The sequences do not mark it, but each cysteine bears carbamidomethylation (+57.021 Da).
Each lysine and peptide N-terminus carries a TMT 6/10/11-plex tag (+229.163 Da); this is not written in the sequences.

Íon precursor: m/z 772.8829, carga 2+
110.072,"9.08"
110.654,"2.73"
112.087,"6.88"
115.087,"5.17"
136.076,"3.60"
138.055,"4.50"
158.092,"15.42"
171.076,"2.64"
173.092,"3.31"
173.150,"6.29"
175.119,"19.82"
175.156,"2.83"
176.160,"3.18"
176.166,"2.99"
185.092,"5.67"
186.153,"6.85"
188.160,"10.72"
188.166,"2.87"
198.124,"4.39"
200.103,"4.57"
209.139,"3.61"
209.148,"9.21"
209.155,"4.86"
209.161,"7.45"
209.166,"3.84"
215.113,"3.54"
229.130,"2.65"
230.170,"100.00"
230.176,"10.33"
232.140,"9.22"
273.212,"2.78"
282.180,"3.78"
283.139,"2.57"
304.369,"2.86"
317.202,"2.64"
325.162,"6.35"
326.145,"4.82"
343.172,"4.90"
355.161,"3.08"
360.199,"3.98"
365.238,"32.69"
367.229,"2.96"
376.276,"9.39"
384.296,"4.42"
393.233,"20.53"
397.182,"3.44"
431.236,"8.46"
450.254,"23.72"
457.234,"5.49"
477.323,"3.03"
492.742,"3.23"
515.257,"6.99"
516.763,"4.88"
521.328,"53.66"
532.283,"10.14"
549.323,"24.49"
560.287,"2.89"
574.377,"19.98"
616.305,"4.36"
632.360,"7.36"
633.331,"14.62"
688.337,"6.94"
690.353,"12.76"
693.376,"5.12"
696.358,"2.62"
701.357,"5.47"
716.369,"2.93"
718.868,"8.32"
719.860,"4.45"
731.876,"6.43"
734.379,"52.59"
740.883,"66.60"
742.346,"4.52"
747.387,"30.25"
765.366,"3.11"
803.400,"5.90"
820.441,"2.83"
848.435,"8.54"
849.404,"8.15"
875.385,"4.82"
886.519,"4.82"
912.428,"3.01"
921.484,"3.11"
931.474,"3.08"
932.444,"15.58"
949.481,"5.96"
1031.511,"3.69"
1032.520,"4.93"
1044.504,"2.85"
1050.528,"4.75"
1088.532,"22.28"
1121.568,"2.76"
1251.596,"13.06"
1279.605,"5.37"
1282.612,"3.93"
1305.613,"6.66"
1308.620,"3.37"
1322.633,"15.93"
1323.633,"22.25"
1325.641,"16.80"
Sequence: YGVM(ox)DTTTAQGR
Confidence: confident, 99%
Modified residues: oxidation on M4 | Precursor mass error: +0.6 ppm | Backbone bonds with an ion: 11 of 11 | From protein: Dehydrogenase/reductase SDR family member 7B (DHRS7B, Q6IAN0) | Location: 256-267 | Neutral mass: 1543.751 Da | Order taken from the database: none
Peak annotations:
112.087 → Imm-R-NH3
136.076 → Imm-Y
158.092 → y1-NH3
175.119 → y1
215.113 → y2-NH3
230.170 → intact tag
232.140 → y2
343.172 → y3-NH3
360.199 → y3
365.238 → a1
393.233 → b1
431.236 → y4
450.254 → b2
515.257 → y5-NH3
521.328 → a3
532.283 → y5
549.323 → b3
616.305 → y6-NH3
632.360 → b4-CH4SO
633.331 → y6
696.358 → b4
716.369 → y7-H2O
734.379 → y7
740.883 → prec-CH4SO++
747.387 → b5-CH4SO
848.435 → b6-CH4SO
849.404 → y8
912.428 → b6
932.444 → y9-CH4SO
949.481 → b7-CH4SO
1031.511 → y10-CH4SO
1050.528 → b8-CH4SO
1088.532 → y11-CH4SO
1121.568 → b9-CH4SO

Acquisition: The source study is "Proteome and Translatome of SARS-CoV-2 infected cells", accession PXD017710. Taxon: Homo sapiens. Sample conditions: run type: fraction series; material: cells; fraction: 3. Proteins were digested with trypsin. These are HCD spectra acquired on Q Exactive HF.